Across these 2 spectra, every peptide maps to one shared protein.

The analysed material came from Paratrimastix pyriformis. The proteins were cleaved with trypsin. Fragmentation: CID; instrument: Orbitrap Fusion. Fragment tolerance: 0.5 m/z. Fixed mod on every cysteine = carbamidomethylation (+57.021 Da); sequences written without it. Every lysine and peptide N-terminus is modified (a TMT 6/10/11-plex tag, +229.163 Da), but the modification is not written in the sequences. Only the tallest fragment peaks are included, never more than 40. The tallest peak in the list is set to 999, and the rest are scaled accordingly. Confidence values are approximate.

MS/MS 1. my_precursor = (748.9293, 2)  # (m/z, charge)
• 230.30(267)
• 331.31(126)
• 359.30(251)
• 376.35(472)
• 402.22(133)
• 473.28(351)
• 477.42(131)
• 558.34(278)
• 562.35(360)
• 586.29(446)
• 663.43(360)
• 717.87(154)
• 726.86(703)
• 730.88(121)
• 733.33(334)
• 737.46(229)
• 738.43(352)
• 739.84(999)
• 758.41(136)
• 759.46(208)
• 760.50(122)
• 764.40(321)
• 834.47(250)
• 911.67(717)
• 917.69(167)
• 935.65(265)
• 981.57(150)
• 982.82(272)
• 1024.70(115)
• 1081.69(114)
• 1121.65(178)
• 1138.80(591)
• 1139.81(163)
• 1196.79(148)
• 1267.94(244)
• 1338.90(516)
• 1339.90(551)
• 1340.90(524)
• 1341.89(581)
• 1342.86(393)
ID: EGGIFTTWK [0.99]
Identified fragments:
• 230.30(267) "unassigned"
• 331.31(126) "a1"
• 359.30(251) "b1"
• 376.35(472) "y1"
• 402.22(133) "unassigned"
• 473.28(351) "b3"
• 477.42(131) "unassigned"
• 558.34(278) "a4"
• 562.35(360) "y2"
• 586.29(446) "b4"
• 663.43(360) "y3"
• 717.87(154) "unassigned"
• 726.86(703) "unassigned"
• 730.88(121) "unassigned"
• 733.33(334) "b5"
• 737.46(229) "unassigned"
• 738.43(352) "unassigned"
• 739.84(999) "precursor-H2O++"
• 758.41(136) "unassigned"
• 759.46(208) "unassigned"
• 760.50(122) "unassigned"
• 764.40(321) "y4"
• 834.47(250) "b6"
• 911.67(717) "y5"
• 917.69(167) "b7-H2O"
• 935.65(265) "b7"
• 981.57(150) "unassigned"
• 982.82(272) "unassigned"
• 1024.70(115) "y6"
• 1081.69(114) "y7"
• 1121.65(178) "b8"
• 1138.80(591) "y8"
• 1139.81(163) "y8 M+1"
• 1196.79(148) "unassigned"
• 1267.94(244) "unassigned"
• 1338.90(516) "unassigned"
• 1339.90(551) "unassigned"
• 1340.90(524) "unassigned"
• 1341.89(581) "unassigned"
• 1342.86(393) "unassigned"

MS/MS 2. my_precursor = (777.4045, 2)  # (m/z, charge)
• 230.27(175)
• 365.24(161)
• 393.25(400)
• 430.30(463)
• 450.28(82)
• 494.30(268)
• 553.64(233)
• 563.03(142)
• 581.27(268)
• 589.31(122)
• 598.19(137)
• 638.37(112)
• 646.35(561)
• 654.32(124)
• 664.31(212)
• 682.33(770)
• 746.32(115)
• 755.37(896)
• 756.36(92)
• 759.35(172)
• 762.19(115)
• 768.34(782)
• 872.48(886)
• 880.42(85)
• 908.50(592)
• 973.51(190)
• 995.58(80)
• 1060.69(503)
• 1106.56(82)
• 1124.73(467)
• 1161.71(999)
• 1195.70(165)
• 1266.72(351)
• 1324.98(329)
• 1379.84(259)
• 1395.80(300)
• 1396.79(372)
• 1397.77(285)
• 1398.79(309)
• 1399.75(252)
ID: YTSTPESEAALR [0.99]
Identified fragments:
• 230.27(175) "unassigned"
• 365.24(161) "a1"
• 393.25(400) "b1"
• 430.30(463) "y4"
• 450.28(82) "unassigned"
• 494.30(268) "b2"
• 553.64(233) "unassigned"
• 563.03(142) "unassigned"
• 581.27(268) "b3 or y11++"
• 589.31(122) "unassigned"
• 598.19(137) "unassigned"
• 638.37(112) "unassigned"
• 646.35(561) "y6"
• 654.32(124) "a4"
• 664.31(212) "b4-H2O"
• 682.33(770) "b4"
• 746.32(115) "unassigned"
• 755.37(896) "unassigned"
• 756.36(92) "unassigned"
• 759.35(172) "unassigned"
• 762.19(115) "unassigned"
• 768.34(782) "precursor-H2O++"
• 872.48(886) "y8"
• 880.42(85) "unassigned"
• 908.50(592) "b6"
• 973.51(190) "y9"
• 995.58(80) "b7"
• 1060.69(503) "y10"
• 1106.56(82) "b8-H2O"
• 1124.73(467) "unassigned"
• 1161.71(999) "y11"
• 1195.70(165) "b9"
• 1266.72(351) "b10"
• 1324.98(329) "unassigned"
• 1379.84(259) "b11"
• 1395.80(300) "unassigned"
• 1396.79(372) "unassigned"
• 1397.77(285) "unassigned"
• 1398.79(309) "unassigned"
• 1399.75(252) "unassigned"

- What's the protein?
  PH domain-containing protein (PAPYR_1382, A0ABQ8UVQ2).

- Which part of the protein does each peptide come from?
  EGGIFTTWK (18-26), YTSTPESEAALR (368-379).

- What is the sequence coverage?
  The covered part amounts to 21 of 556 residues (4%).